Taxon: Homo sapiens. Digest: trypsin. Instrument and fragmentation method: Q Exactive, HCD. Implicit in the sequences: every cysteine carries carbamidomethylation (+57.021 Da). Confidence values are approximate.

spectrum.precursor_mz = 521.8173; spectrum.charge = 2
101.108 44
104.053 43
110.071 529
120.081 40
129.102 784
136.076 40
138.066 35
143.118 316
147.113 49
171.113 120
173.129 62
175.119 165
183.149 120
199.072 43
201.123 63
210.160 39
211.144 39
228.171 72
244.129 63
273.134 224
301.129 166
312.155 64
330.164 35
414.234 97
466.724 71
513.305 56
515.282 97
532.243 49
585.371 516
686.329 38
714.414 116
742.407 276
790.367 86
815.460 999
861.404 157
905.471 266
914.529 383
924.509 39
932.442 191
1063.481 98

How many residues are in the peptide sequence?
The peptide has 9 residues.

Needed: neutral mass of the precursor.
With 1.00728 as the proton mass, (m/z − 1.00728) × 2 = 1041.620 Da.

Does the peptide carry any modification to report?
No, nothing to report.

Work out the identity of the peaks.
y1 +R	175.119
y5	585.371
y6 +E	714.414
y7 +T	815.460
y8 +V	914.529
b2 +KV	228.171
b2-18	210.160
b2-17	211.144
a1	101.108
parent-17^2	513.305
VTE-18 internal	312.155
VTE internal	330.164

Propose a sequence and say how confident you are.
1) KVTEPSILR (0.99)

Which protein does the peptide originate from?
Kinesin-like protein KIF1A (KIF1A, Q12756), residues 571 to 579.